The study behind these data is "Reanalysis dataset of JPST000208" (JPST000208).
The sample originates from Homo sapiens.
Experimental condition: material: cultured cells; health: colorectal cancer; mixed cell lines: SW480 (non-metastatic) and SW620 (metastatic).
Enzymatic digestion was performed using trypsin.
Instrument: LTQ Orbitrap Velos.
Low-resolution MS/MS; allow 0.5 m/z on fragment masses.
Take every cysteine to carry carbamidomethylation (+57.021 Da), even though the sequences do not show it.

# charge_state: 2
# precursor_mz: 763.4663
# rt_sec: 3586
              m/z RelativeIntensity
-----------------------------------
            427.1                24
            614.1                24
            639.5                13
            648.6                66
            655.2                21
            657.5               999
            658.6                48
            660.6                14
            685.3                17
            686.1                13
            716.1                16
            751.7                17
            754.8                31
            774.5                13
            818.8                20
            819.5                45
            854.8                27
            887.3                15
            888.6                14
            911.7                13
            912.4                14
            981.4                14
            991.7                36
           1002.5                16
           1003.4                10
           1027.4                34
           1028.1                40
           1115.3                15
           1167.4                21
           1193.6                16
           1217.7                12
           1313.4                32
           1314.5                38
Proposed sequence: LVPTLDLDKVVSVK
Confidence: 90%
Theoretical neutral mass: 1524.9127 Da
Precursor error: +3.5 ppm
Intensity explained: 60%
Bonds covered: 2 of 13
Protein match: Ubiquitin-like modifier-activating enzyme ATG7 (ATG7, O95352)
Location: 344-357
Measured neutral mass: 1524.918 Da
Order not shown by the fragments: L1-V2, P3-V11, S12-K14
Assignments:
ion	m/z
y12++	657.5
b11+	1193.6
y12+	1313.4